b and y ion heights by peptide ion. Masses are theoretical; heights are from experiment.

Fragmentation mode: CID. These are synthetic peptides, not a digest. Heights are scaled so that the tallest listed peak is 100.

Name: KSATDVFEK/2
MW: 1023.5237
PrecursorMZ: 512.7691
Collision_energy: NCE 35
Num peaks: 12
216.134 2 b2
276.155 3 y2
423.224 5 y3
503.246 56 b5
522.292 22 y4
602.314 5 b6
637.319 5 y5
738.367 8 y6
749.383 6 b7
809.404 25 y7
878.425 23 b8
896.436 100 y8

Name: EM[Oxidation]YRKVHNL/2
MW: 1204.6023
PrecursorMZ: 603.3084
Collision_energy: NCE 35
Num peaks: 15
246.145 12 y2
383.204 40 y3
383.738 8 y6²⁺
440.149 12 b3
465.269 8 y7²⁺
480.740 100 b7²⁺
482.272 12 y4
537.761 88 b8²⁺
538.787 36 y8²⁺
596.250 12 b4
724.345 8 b5
766.468 4 y6
823.413 40 b6
929.532 8 y7
960.472 28 b7

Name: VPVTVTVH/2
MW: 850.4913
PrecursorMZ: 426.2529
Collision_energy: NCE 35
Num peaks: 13
156.077 5 y1
197.128 9 b2
296.197 3 b3
328.192 3 y6²⁺
356.193 3 y3
376.719 100 y7²⁺
397.245 2 b4
455.261 5 y4
496.313 1 b5
556.309 17 y5
655.377 17 y6
696.429 1 b7
752.430 4 y7

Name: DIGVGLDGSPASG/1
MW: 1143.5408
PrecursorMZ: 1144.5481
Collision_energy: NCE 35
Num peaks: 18
331.161 3 y4
385.208 2 b4
418.193 2 y5
442.230 5 b5
475.215 2 y6
555.314 7 b6
590.242 7 y7
670.341 10 b7
703.326 5 y8
727.362 6 b8
760.347 29 y9
814.394 100 b9
859.416 8 y10
911.447 2 b10
916.437 46 y11
982.484 30 b11
1029.521 2 y12
1069.516 37 b12

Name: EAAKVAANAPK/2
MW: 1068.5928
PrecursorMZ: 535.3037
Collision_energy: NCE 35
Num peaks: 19
244.166 65 y2
272.124 5 b3
315.203 20 y3
400.219 30 b4
413.725 5 b9²⁺
429.246 10 y4
435.264 50 y9²⁺
470.782 45 y10²⁺
499.287 30 b5
500.283 25 y5
570.325 15 b6
571.320 100 y6
641.362 10 b7
670.388 95 y7
755.405 5 b8
798.483 15 y8
826.442 40 b9
869.520 10 y9
923.495 5 b10

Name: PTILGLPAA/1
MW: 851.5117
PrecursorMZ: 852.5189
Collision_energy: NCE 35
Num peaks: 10
258.145 2 y3
312.192 2 b3
371.229 2 y4
425.276 4 b4
482.297 12 b5
541.334 4 y6
595.381 100 b6
654.419 3 y7
692.434 5 b7
763.471 16 b8

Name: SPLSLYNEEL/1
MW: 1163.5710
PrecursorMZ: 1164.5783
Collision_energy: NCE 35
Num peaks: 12
385.208 1 b4
498.292 8 b5
504.230 4 y4
661.356 35 b6
667.293 15 y5
775.398 24 b7
780.377 9 y6
867.409 18 y7
904.441 96 b8
980.494 12 y8
1033.484 100 b9
1077.546 3 y9

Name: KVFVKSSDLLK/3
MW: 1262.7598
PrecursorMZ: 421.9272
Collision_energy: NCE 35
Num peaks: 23
147.113 13 y1
228.171 4 b2
260.197 4 y2
301.705 1 b5²⁺
331.690 15 y6²⁺
345.221 1 b6²⁺
373.281 27 y3
375.239 4 b3
388.737 1 b7²⁺
395.737 9 y7²⁺
445.271 5 y8²⁺
446.250 17 b8²⁺
474.307 17 b4
488.308 11 y4
502.792 5 b9²⁺
518.805 85 y9²⁺
559.334 27 b10²⁺
568.340 100 y10²⁺
575.340 13 y5
602.402 12 b5
662.372 41 y6
790.467 5 y7
889.535 1 y8

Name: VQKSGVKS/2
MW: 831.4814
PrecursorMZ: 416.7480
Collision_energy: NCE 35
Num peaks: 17
195.621 2 y4²⁺
228.134 59 b2
234.145 9 y2
239.137 2 y5²⁺
303.184 7 y6²⁺
333.213 2 y3
356.229 23 b3
364.227 90 b7²⁺
367.214 18 y7²⁺
390.235 20 y4
443.261 3 b4
477.267 35 y5
500.283 38 b5
599.351 28 b6
605.362 100 y6
727.446 7 b7
733.420 10 y7

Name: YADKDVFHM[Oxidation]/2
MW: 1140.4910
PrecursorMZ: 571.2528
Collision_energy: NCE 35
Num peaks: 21
166.053 9 y1
235.108 19 b2
239.618 11 b4²⁺
297.132 4 b5²⁺
303.112 41 y2
350.135 20 b3
396.689 12 y6²⁺
450.181 39 y3
454.203 69 y7²⁺
478.230 15 b4
488.730 100 b8²⁺
489.721 43 y8²⁺
549.249 42 y4
593.257 31 b5
664.276 62 y5
692.325 27 b6
792.371 27 y6
839.393 54 b7
907.398 41 y7
976.452 68 b8
978.435 8 y8

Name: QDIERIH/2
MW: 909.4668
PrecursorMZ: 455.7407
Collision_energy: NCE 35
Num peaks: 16
156.077 59 y1
244.093 32 b2
269.161 9 y2
277.656 5 y4²⁺
321.664 2 b5²⁺
334.198 41 y5²⁺
357.177 31 b3
378.206 98 b6²⁺
391.711 16 y6²⁺
425.262 57 y3
486.219 8 b4
554.305 65 y4
642.321 9 b5
667.389 100 y5
755.405 71 b6
782.416 33 y6

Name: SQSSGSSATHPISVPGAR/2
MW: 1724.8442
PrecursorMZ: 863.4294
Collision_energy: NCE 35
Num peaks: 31
400.230 37 y4
499.299 7 y5
570.768 1 b12²⁺
586.331 18 y6
596.825 2 y12²⁺
621.247 1 b7
640.341 3 y13²⁺
668.852 4 y14²⁺
692.285 2 b8
699.415 4 y7
712.344 7 b15²⁺
740.855 3 b16²⁺
755.884 18 y16²⁺
776.374 2 b17²⁺
793.332 3 b9
796.468 100 y8
819.913 2 y17²⁺
930.391 38 b10
933.526 26 y9
1027.444 1 b11
1034.574 17 y10
1105.611 7 y11
1140.528 12 b12
1192.643 6 y12
1227.560 4 b13
1279.675 2 y13
1326.628 21 b14
1336.697 3 y14
1423.681 2 b15
1510.761 2 y16
1551.740 2 b17